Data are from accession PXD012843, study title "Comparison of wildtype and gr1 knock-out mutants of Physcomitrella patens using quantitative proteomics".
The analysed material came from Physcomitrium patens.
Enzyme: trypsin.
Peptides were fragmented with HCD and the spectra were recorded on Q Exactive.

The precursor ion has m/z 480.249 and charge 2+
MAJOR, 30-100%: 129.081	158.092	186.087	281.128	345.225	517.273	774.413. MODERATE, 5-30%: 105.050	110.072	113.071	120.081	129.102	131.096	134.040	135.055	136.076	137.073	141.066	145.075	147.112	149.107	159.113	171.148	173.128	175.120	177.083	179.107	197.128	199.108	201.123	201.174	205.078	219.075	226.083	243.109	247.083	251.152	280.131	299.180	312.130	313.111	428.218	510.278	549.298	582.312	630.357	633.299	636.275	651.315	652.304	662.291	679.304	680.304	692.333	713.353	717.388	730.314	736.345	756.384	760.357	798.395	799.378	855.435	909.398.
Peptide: NAGSIGDGIR
Match probability: 0.99
Lower-ranked matches: -
Elemental formula: C38H66N14O15
Intensity explained: 36%
Organism: Physcomitrium patens
Neutral mass: 958.483 Da
Residues whose order the peaks leave open: N1-A2, G6-D7, G8-I9
Peak annotations: {"y(8)": 774.413, "a(2)": 158.092, "b(2)": 186.087, "y(5)": 517.273, "y(3)": 345.225, "y(6)": 630.357, "y(7)": 717.388, "y(1)": 175.120, "b(3)": 243.109, "b(4)-H2O": 312.130, "b(3)-NH3": 226.083, "b(4)-NH3": 313.111}